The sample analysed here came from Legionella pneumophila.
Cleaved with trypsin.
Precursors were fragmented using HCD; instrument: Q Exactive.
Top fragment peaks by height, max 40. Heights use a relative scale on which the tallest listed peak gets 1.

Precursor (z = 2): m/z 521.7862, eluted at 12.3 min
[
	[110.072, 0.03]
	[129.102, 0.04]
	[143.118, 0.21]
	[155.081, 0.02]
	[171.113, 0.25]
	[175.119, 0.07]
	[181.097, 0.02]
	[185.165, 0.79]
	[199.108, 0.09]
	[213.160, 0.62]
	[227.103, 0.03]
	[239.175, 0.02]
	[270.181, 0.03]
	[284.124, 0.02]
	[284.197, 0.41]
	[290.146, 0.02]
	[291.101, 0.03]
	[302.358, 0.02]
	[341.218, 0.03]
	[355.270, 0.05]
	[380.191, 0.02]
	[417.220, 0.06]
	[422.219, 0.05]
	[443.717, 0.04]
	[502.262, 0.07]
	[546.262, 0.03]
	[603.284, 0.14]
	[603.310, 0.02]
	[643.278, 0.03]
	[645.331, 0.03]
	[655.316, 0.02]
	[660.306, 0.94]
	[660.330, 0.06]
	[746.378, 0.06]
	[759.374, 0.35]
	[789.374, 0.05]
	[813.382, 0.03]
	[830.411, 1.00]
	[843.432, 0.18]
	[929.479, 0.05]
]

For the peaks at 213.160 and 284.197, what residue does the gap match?
A difference of 71.037 is observed; it matches alanine (A), residue mass 71.037.

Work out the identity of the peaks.
175.119: y1
417.220: y3
546.262: y4
603.284: y5
660.306: y6
759.374: y7
380.191: y7++
830.411: y8
929.479: y9
213.160: b2
284.197: b3
643.278: y6-NH3
813.382: y8-NH3
185.165: a2
143.118: internal VA-CO
171.113: internal VA
270.181: internal VAV

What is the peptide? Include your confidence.
LVAVGGENQR (confident)